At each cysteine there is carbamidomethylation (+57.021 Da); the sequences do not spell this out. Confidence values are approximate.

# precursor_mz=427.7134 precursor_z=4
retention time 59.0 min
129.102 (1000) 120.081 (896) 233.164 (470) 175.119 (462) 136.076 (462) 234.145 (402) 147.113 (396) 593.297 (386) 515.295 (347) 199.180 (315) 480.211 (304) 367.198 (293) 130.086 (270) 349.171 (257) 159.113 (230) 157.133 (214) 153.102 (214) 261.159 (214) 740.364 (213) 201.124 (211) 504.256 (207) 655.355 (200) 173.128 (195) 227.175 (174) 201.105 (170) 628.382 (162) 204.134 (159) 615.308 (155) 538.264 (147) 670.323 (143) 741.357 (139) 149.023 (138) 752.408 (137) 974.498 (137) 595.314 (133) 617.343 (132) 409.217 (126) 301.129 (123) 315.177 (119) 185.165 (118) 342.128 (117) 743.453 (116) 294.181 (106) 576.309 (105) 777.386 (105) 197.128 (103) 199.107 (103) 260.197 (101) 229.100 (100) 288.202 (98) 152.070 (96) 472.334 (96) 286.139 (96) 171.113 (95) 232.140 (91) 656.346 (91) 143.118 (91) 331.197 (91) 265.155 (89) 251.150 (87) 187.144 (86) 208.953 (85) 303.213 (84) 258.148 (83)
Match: VPMMM(ox)KEEVLHYGK (prob. 35%); else VPMM(ox)MKEEVLHYGK (prob. 35%); else VPM(ox)MMKEEVLHYGK (prob. 30%)
Positional isomers that this scan does not fully resolve.
Annotated peaks (first sequence):
129.102 (1000) [y1-H2O] 120.081 (896) [unknown] 233.164 (470) [unknown] 175.119 (462) [unknown] 136.076 (462) [imm(Y)] 234.145 (402) [unknown] 147.113 (396) [y1] 593.297 (386) [unknown] 515.295 (347) [unknown] 199.180 (315) [unknown] 480.211 (304) [unknown] 367.198 (293) [y3] 130.086 (270) [y1-NH3] 349.171 (257) [unknown] 159.113 (230) [unknown] 157.133 (214) [unknown] 153.102 (214) [unknown] 261.159 (214) [unknown] 740.364 (213) [unknown] 201.124 (211) [unknown] 504.256 (207) [y4] 655.355 (200) [unknown] 173.128 (195) [unknown] 227.175 (174) [unknown] 201.105 (170) [unknown] 628.382 (162) [unknown] 204.134 (159) [y2] 615.308 (155) [unknown] 538.264 (147) [unknown] 670.323 (143) [unknown] 741.357 (139) [unknown] 149.023 (138) [unknown] 752.408 (137) [unknown] 974.498 (137) [y8] 595.314 (133) [unknown] 617.343 (132) [y5] 409.217 (126) [unknown] 301.129 (123) [unknown] 315.177 (119) [unknown] 185.165 (118) [unknown] 342.128 (117) [unknown] 743.453 (116) [unknown] 294.181 (106) [unknown] 576.309 (105) [unknown] 777.386 (105) [unknown] 197.128 (103) [b2] 199.107 (103) [unknown] 260.197 (101) [unknown] 229.100 (100) [unknown] 288.202 (98) [unknown] 152.070 (96) [unknown] 472.334 (96) [unknown] 286.139 (96) [unknown] 171.113 (95) [unknown] 232.140 (91) [unknown] 656.346 (91) [unknown] 143.118 (91) [unknown] 331.197 (91) [unknown] 265.155 (89) [unknown] 251.150 (87) [unknown] 187.144 (86) [unknown] 208.953 (85) [unknown] 303.213 (84) [unknown] 258.148 (83) [unknown]

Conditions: Organism of origin: Schistosoma mansoni. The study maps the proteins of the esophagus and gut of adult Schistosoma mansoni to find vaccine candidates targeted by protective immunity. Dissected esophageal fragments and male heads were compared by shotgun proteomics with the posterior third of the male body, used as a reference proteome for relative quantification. Experimental condition: material: male posterior third (back end); time: adult, 45 days after mouse infection; sex: male. enzyme=trypsin.